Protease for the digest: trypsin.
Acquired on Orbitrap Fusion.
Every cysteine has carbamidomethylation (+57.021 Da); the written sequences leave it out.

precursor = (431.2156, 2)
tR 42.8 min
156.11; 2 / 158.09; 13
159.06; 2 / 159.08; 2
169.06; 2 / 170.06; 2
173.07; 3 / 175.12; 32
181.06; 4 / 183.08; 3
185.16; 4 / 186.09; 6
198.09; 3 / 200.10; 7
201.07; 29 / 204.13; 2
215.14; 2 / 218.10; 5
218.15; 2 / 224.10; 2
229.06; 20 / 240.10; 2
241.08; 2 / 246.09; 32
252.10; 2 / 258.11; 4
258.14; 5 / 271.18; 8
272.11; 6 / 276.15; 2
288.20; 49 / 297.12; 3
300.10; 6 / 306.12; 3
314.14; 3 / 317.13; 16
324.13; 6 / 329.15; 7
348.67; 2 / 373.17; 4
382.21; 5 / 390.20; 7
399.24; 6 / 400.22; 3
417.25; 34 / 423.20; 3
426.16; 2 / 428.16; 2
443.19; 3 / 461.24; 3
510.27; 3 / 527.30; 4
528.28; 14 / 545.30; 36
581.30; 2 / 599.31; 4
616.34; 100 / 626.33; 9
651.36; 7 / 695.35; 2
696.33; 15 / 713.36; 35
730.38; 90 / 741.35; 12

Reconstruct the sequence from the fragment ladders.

The precursor has m/z 431.2156 and charge 2+, which gives a neutral mass of 860.417 Da.

y fragments, read from the C-terminus, starting with one water and one proton (19.018):
y1 175.12: +156.10 = R
y2 288.20: +113.08 = L/I
y3 417.25: +129.05 = E
y4 545.30: +128.05 = Q
y5 616.34: +71.04 = A
y6 730.38: +114.04 = N
From the last y ion up to MH+: 131.04 = M

b ladder, starting at 1.007 for a proton, read from the N-terminus:
b2 246.09: +245.08 = a gap that may be M + N (this step gives no order)
b3 317.13: +71.04 = A

The peptide assignment is MNAQELR, for which the calculated mass is 860.417 Da. These steps cannot tell L from I.

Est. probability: 0.99
Fragment annotation: y5 = 616.34, y6 = 730.38, y2 = 288.20, y4 = 545.30, y6-17 = 713.36, y3 = 417.25, y1 = 175.12, b2 = 246.09, b2-17 = 229.06, b3 = 317.13, y4-17 = 528.28, y1-17 = 158.09, y2-17 = 271.18, internal AQ = 200.10, internal AQE = 329.15, y3-18 = 399.24, b3-17 = 300.10, internal NA = 186.09, a2 = 218.10, y4-18 = 527.30, y5-17 = 599.31, internal QE = 258.11, internal NAQ = 314.14, y3-17 = 400.22, internal NAQE = 443.19, internal QE-18 = 240.10, b4-17 = 428.16
Likely co-fragmented peptide: GEHVDKQEFDAANEK (4+, m/z 429.95): y2 = 276.15, b3 = 324.13, y3 = 390.20, b4 = 423.20, y4 = 461.24